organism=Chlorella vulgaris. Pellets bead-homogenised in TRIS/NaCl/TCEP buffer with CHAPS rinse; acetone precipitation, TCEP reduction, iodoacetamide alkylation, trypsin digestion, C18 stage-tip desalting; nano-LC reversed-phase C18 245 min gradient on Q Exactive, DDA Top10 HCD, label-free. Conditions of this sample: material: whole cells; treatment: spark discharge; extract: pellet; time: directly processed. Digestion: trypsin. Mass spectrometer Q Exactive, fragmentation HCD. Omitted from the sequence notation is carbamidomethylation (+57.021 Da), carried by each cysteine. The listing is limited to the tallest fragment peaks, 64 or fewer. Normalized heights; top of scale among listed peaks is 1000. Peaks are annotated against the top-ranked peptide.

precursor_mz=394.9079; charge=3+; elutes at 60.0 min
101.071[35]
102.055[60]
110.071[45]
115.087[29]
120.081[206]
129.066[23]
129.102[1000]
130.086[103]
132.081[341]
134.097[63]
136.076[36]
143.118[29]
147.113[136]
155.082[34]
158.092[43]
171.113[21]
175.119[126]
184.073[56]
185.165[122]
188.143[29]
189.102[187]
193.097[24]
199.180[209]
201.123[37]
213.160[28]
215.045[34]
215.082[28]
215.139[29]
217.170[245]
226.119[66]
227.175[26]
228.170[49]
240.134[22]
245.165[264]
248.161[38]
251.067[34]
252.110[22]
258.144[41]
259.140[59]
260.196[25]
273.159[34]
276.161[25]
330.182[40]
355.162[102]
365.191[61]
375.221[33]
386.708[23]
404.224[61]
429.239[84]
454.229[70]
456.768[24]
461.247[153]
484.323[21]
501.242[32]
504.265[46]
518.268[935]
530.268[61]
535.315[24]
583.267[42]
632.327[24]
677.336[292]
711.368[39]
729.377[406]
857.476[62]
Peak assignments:
mz,ion
147.113,y(1)
375.221,y(3)
504.265,y(4)
632.327,y(5)
729.377,y(6)
365.191,y(6)(2+)
857.476,y(7)
429.239,y(7)(2+)
535.315,y(9)(2+)
227.175,b(2)
129.102,y(1)-H2O
130.086,y(1)-NH3
258.144,y(2)-H2O
711.368,y(6)-H2O
199.180,a(2)
101.071,immonium Q
102.055,immonium E
Assignment: LLVKPQEVEK
Reliability: confident
Also possible: none close
Molecular formula: C54H95N13O16
Error: -0.1 ppm
Matched intensity: 36%
Cleavages seen: 8 of 9
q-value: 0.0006
Protein: Chloroplast chaperonin 10 (D9Q98_005957, A0A9D4TWK8)
Location: 67-76
Observed mass: 1181.702 Da